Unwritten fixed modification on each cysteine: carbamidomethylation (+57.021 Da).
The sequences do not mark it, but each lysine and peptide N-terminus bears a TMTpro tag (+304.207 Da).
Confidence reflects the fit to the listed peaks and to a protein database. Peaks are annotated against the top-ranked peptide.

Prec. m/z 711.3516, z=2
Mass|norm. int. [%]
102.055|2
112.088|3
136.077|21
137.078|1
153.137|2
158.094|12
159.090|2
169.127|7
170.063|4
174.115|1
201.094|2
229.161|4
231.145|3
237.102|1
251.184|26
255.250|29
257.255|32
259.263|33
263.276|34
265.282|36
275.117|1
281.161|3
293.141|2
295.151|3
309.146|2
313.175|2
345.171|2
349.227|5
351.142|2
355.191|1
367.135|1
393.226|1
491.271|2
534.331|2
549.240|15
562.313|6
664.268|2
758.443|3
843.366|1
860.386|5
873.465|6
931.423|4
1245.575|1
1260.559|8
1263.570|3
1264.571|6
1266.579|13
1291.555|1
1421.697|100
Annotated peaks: 549.240 = y5; 664.268 = y6 +D; 860.386 = y8 +PV; 931.423 = y9 +A; 491.271 = b2 +GE; 562.313 = b3 +A; 758.443 = b5 +PV; 873.465 = b6 +D; 158.094 = y1-NH3; 843.366 = y8-NH3; 1421.697 = precursor; 102.055 = imm. E; 112.088 = imm. R-NH3; 136.077 = imm. Y
Candidate sequences:
  GEAPVDYD[Dehydrated]GGR (0.35)
  another sequence or form (0.65)
Precursor neutral mass: 1420.689 Da

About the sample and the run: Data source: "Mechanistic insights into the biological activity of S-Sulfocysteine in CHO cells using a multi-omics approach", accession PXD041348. organism=Cricetulus griseus. Experimental condition: run type: fraction series; strain: CHO-K1 GS; material: cells; extract: tryptic peptides, high pH reversed-phase fraction; fraction: fraction 1. Digestion enzyme: trypsin. The data come from timsTOF Pro.